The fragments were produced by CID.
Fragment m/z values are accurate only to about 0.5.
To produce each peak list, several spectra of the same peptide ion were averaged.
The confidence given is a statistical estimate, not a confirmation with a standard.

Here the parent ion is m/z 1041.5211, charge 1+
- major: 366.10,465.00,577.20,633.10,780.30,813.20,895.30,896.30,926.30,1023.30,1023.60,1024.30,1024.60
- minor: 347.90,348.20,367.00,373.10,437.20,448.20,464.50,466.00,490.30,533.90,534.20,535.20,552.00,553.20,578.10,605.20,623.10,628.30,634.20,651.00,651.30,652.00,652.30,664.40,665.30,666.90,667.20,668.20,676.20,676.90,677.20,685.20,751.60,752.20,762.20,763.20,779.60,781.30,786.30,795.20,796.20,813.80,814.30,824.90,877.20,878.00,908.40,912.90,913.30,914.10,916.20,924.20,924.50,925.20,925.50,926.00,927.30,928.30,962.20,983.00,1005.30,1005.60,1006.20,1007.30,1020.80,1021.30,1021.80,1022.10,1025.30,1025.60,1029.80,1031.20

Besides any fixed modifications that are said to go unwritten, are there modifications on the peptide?
None.

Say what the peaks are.
  577.20 y5
  676.20 y6
  813.20 y7
  926.30 y8
  366.10 b3
  465.00 b4
  552.00 b5
  651.30 b6
  780.30 b7
  895.30 b8
  534.20 b5-H2O
  633.10 b6-H2O
  762.20 b7-H2O
  1023.30 prec-H2O
  367.00 b3 isotope
  466.00 b4 isotope
  535.20 b5-H2O isotope
  578.10 y5 isotope
  634.20 b6-H2O isotope
  763.20 b7-H2O isotope
  781.30 b7 isotope
  896.30 b8 isotope
  927.30 y8 isotope

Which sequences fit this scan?
* DLHVSVEDK [high]

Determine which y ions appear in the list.
y5, y6, y7 and y8.

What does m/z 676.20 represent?
Ion y6 is the peak at m/z 676.20: the last 6 residues (VSVEDK), charge 1+.